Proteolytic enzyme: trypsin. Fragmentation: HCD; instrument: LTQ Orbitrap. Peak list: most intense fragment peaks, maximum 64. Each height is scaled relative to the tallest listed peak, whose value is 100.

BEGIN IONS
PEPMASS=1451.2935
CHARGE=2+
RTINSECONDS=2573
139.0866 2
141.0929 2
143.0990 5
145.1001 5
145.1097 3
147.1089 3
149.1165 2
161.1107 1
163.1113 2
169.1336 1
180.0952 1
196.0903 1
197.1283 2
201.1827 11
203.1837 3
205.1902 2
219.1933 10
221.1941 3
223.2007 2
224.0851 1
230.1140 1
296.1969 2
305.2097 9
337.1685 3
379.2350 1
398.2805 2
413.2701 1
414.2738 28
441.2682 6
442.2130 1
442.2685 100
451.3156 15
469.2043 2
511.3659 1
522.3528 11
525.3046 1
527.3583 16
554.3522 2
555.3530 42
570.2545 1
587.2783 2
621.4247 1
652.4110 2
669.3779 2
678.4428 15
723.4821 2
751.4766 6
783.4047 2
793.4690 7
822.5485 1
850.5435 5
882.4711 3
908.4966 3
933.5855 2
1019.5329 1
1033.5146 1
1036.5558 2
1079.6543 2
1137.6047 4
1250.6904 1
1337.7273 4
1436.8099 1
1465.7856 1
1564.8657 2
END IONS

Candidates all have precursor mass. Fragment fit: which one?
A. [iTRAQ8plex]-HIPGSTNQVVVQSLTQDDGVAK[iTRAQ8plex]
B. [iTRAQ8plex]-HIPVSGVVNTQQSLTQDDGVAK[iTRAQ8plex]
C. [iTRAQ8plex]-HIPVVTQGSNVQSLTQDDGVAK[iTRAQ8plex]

(C)
Matched b and y ions per candidate: 16 for A, 17 for B and 19 for C.

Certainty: near certain, 99%
Marked peaks: 442.27 b1; 555.35 b2; 414.27 a1; 527.36 a2; 451.32 y1; 678.44 y4; 522.35 y2; 305.21 cleaved tag; 793.47 y5; 751.48 b4; 850.54 b5; 1337.73 b10; 1137.60 y8; 908.50 y6; 723.48 a4; 197.13 int(PV); 652.41 b3; 1036.56 y7; 933.59 b6-H2O; 1079.65 b7; 296.20 int(PVV); 1564.87 b12; 525.30 int(PVVTQ); 621.42 y3; 822.55 a5; 1436.81 b11; 1250.69 y9; 230.11 int(TQ); 1019.53 y7-NH3; 1465.79 y11; 169.13 int(PV-CO)